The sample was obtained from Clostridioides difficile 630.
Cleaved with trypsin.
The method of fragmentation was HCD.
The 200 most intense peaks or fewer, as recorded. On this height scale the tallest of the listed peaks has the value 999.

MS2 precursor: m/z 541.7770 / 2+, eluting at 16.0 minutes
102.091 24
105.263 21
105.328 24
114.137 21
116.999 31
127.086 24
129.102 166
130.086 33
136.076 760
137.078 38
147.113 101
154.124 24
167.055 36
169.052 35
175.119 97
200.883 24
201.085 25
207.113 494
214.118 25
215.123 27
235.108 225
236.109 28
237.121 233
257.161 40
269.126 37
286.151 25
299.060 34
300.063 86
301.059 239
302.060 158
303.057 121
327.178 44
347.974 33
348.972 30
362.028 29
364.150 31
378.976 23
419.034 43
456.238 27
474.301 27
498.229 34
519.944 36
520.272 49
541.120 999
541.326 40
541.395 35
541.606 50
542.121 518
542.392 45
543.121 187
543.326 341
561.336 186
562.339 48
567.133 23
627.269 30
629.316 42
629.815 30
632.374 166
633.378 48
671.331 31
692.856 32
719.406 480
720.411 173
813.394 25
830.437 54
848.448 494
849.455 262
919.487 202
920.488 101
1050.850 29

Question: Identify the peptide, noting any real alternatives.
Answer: YAESASSIVR
Probability: 99%
Other candidates: none close

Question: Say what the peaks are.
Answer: 136.076 [imm(Y)] | 137.078 [imm(Y) M+1] | 175.119 [y1] | 201.085 [AE internal] | 207.113 [a2] | 235.108 [b2] | 236.109 [b2 M+1] | 257.161 [y2-NH3] | 364.150 [b3] | 474.301 [y4] | 561.336 [y5] | 562.339 [y5 M+1] | 632.374 [y6] | 633.378 [y6 M+1] | 719.406 [y7] | 720.411 [y7 M+1] | 830.437 [y8-H2O] | 848.448 [y8] | 849.455 [y8 M+1] | 919.487 [y9] | 920.488 [y9 M+1]

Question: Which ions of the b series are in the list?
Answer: b2 and b3.

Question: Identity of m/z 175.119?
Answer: The signal at m/z 175.119 corresponds to y1, namely the last residue (R), charge 1+.